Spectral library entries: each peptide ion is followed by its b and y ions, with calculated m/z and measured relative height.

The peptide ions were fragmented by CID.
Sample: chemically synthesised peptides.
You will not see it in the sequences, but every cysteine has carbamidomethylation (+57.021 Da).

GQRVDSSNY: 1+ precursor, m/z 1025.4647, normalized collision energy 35
[296.12,1] y2
[342.19,10] b3
[383.16,1] y3
[441.26,5] b4
[470.19,1] y4
[556.28,100] b5
[585.22,1] y5
[643.32,6] b6
[684.28,2] y6
[730.35,4] b7
[840.38,8] y7
[844.39,25] b8
[968.44,1] y8

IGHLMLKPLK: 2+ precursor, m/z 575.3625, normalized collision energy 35
[171.11,1] b2
[260.20,2] y2
[308.17,30] b3
[333.19,17] b6++
[357.25,31] y3
[365.24,1] y6++
[397.24,2] b7++
[421.26,17] b4
[445.77,2] b8++
[485.34,16] y4
[490.31,100] y8++
[502.31,6] b9++
[518.82,35] y9++
[552.30,25] b5
[598.43,17] y5
[665.38,34] b6
[729.47,57] y6
[793.48,14] b7
[842.55,38] y7
[890.53,3] b8
[979.61,2] y8
[1003.61,15] b9
[1036.63,1] y9

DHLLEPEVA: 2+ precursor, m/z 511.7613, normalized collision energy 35
[189.12,2] y2
[240.13,1] b4++
[253.09,1] b2
[304.66,1] b5++
[318.17,1] y3
[353.18,1] b6++
[366.18,1] b3
[415.22,12] y4
[417.70,3] b7++
[454.25,2] y8++
[467.24,100] b8++
[479.26,2] b4
[544.26,2] y5
[608.30,14] b5
[657.35,1] y6
[705.36,1] b6
[770.43,1] y7
[834.40,18] b7
[933.47,1] b8

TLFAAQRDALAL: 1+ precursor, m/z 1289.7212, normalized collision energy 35
[433.24,1] b4
[502.29,1] y5
[504.28,3] b5
[632.34,3] b6
[658.39,6] y6
[786.45,3] y7
[788.44,21] b7
[857.48,9] y8
[903.47,100] b8
[928.52,7] y9
[974.51,11] b9
[1075.59,8] y10
[1087.59,18] b10
[1158.63,65] b11
[1188.67,6] y11

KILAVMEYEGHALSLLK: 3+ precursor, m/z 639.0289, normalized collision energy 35
[242.19,3] b2
[260.20,2] y2
[263.19,1] b5++
[322.72,1] y6++
[355.27,2] b3
[373.28,1] y3
[391.25,3] y7++
[393.23,1] b7++
[419.76,9] y8++
[426.31,3] b4
[460.31,7] y4
[484.28,3] y9++
[525.38,6] b5
[539.29,1] b9++
[565.81,12] y10++
[567.80,3] b10++
[573.40,6] y5
[630.34,18] y11++
[644.43,5] y6
[656.42,2] b6
[671.84,2] b12++
[695.86,20] y12++
[728.39,3] b13++
[745.39,19] y13++
[771.90,5] b14++
[780.91,32] y14++
[781.49,32] y7
[785.46,7] b7
[828.44,11] b15++
[837.45,100] y15++
[838.51,30] y8
[884.99,11] b16++
[893.99,84] y16++
[948.52,2] b8
[967.56,5] y9
[1077.56,3] b9
[1130.62,5] y10
[1134.59,1] b10
[1259.66,2] y11
[1271.65,1] b11
[1390.70,2] y12
[1455.77,1] b13
[1489.77,1] y13
[1560.81,1] y14

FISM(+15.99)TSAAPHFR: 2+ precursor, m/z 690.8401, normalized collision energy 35
[261.16,5] b2
[322.19,14] y2
[348.19,2] b3
[349.69,2] y6++
[393.21,6] y7++
[459.25,6] y3
[495.23,3] b4
[517.25,7] y9++
[530.25,1] b10++
[556.30,100] y4
[560.76,63] y10++
[596.27,5] b5
[617.31,6] y11++
[627.34,37] y5
[683.31,4] b6
[698.37,15] y6
[754.34,4] b7
[785.41,19] y7
[825.38,15] b8
[886.45,21] y8
[922.43,1] b9
[1033.49,3] y9
[1059.49,6] b10
[1120.52,17] y10
[1206.56,5] b11
[1233.60,2] y11

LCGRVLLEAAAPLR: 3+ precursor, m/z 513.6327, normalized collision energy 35
[175.12,5] y1
[193.13,2] y3++
[228.65,2] y4++
[244.13,1] b4++
[264.17,2] y5++
[274.12,15] b2
[288.20,2] y2
[293.66,1] b5++
[299.69,7] y6++
[331.14,1] b3
[350.20,8] b6++
[364.21,4] y7++
[385.26,82] y3
[406.74,27] b7++
[420.75,12] y8++
[456.29,100] y4
[471.27,46] b8++
[487.24,4] b4
[506.78,38] b9++
[526.83,2] y10++
[527.33,70] y5
[542.30,90] b10++
[577.82,47] b11++
[598.37,47] y6
[633.39,42] y12++
[682.89,6] b13++
[699.40,13] b6
[713.40,11] y13++
[727.41,21] y7
[812.48,15] b7
[840.49,3] y8
[941.52,10] b8
[953.58,1] y9
[1012.56,1] b9
[1083.60,1] b10
[1154.64,1] b11

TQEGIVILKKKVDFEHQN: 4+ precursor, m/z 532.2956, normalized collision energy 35
[199.59,1] y3++
[230.11,77] b2
[261.12,12] y2
[264.11,1] y4++
[337.65,1] y5++
[339.50,1] y8+++
[359.16,12] b3
[382.20,3] y9+++
[395.16,2] y6++
[398.18,5] y3
[413.60,6] b11+++
[416.18,2] b4
[424.89,2] y10+++
[444.70,3] y7++
[484.96,22] b13+++
[491.80,4] b9++
[500.28,10] y12+++
[508.74,60] y8++
[527.22,1] y4
[533.99,8] b14+++
[555.85,3] b10++
[572.79,12] y9++
[577.00,4] b15+++
[619.90,7] b11++
[636.84,14] y10++
[674.29,32] y5
[675.71,100] y17+++
[693.38,22] y11++
[726.94,3] b13++
[741.41,16] b7
[749.92,23] y12++
[789.32,12] y6
[799.46,40] y13++
[800.48,11] b14++
[854.50,1] b8
[856.00,4] y14++
[865.00,4] b15++
[884.51,9] y15++
[888.38,9] y7
[933.53,3] b16++
[949.03,1] y16++
[982.59,1] b9
[997.56,1] b17++
[1016.48,1] y8
[1110.69,1] b10
[1144.57,1] y9
[1238.78,1] b11
[1337.85,1] b12

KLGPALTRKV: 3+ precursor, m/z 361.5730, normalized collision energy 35
[121.60,1] b2++
[123.59,1] y2++
[198.63,4] b4++
[201.64,1] y3++
[290.69,1] b6++
[299.21,3] b3
[341.22,9] b7++
[396.26,4] b4
[402.28,12] y3
[419.27,9] b8++
[467.30,30] b5
[503.33,100] y4
[580.38,4] b6
[616.41,27] y5
[681.43,1] b7
[687.45,10] y6
[784.50,2] y7
[837.53,1] b8
[841.53,1] y8

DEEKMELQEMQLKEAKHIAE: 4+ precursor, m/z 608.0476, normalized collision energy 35
[199.78,1] y5+++
[219.10,2] y2
[223.46,1] y6+++
[235.12,1] y4++
[245.08,13] b2
[266.48,1] y7+++
[299.17,1] y5++
[309.17,1] y8+++
[317.13,1] b5++
[332.18,1] y3
[334.69,4] y6++
[346.87,1] y9+++
[374.12,4] b3
[381.65,3] b6++
[389.56,2] y10+++
[399.21,1] y7++
[433.24,4] y11+++
[438.19,6] b7++
[463.26,2] y8++
[469.24,4] y4
[476.25,3] y12+++
[518.94,8] y13+++
[519.80,6] y9++
[544.93,4] b13+++
[556.63,18] y14+++
[566.74,5] b9++
[583.83,7] y10++
[597.34,3] y5
[599.65,11] y15+++
[611.62,1] b15+++
[632.27,3] b10++
[633.25,3] b5
[643.33,6] y16+++
[649.35,34] y11++
[654.32,1] b16+++
[668.37,6] y6
[686.02,18] y17+++
[696.29,7] b11++
[700.00,4] b17+++
[713.87,100] y12++
[752.84,3] b12++
[761.38,74] b19+++
[762.30,82] b6
[772.05,4] y19+++
[777.90,60] y13++
[797.42,4] y7
[816.88,3] b13++
[834.44,12] y14++
[875.38,12] b7
[881.41,6] b14++
[898.96,4] y15++
[916.92,1] b15++
[925.51,1] y8
[964.48,5] y16++
[980.97,1] b16++
[1003.44,2] b8
[1028.53,1] y17++
[1038.59,1] y9
[1049.50,1] b17++
[1132.48,2] b9
[1166.65,1] y10
[1263.52,1] b10
[1297.69,1] y11
[1391.58,1] b11
[1426.74,1] y12
[1504.67,1] b12

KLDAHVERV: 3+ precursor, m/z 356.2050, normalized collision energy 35
[118.09,1] y1
[137.60,1] y2++
[179.11,1] b3++
[202.12,1] y3++
[242.19,1] b2
[251.65,8] y4++
[283.16,10] b5++
[320.18,15] y5++
[332.69,3] b6++
[355.70,7] y6++
[397.21,1] b7++
[403.23,20] y3
[413.21,18] y7++
[428.25,2] b4
[469.76,100] y8++
[502.30,48] y4
[565.31,3] b5
[639.36,1] y5
[710.39,1] y6
[793.42,1] b7
[825.42,1] y7

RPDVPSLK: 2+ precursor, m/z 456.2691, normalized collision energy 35
[147.11,19] y1
[222.64,1] y4++
[254.16,30] b2
[260.20,13] y2
[272.18,1] y5++
[283.16,1] b5++
[326.67,6] b6++
[329.69,3] y6++
[347.23,7] y3
[369.19,98] b3
[378.22,3] y7++
[383.22,3] b7++
[444.28,34] y4
[468.26,34] b4
[543.35,90] y5
[565.31,6] b5
[652.34,46] b6
[658.38,22] y6
[755.43,17] y7
[765.43,100] b7

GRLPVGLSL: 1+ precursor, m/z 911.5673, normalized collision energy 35
[327.21,24] b3
[332.22,1] y3
[389.24,4] y4
[424.27,4] b4
[488.31,2] y5
[523.34,15] b5
[580.36,21] b6
[585.36,100] y6
[693.44,41] b7
[698.44,57] y7
[780.47,81] b8
[854.55,6] y8

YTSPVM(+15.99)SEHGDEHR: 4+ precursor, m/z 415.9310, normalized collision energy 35
[147.75,1] y3+++
[156.59,1] y2++
[175.12,1] y1
[186.09,1] y4+++
[205.09,1] y5+++
[221.11,4] y3++
[250.78,1] y6+++
[265.12,11] b2
[293.79,1] y7+++
[307.14,1] y5++
[312.18,1] y2
[322.81,1] y8+++
[352.15,1] b3
[371.82,3] y9+++
[375.67,2] y6++
[404.84,4] y10+++
[437.19,29] y11+++
[441.22,1] y3
[449.20,3] b4
[466.20,100] y12+++
[483.70,13] y8++
[496.20,1] b13+++
[499.88,5] y13+++
[548.27,4] b5
[556.25,1] y4
[557.22,16] y9++
[606.76,2] y10++
[610.75,5] b11++
[613.27,1] y5
[655.28,5] y11++
[675.27,1] b12++
[695.31,1] b6
[750.33,1] y6
[782.34,1] b7
[911.38,1] b8
[966.40,1] y8
[1113.44,1] y9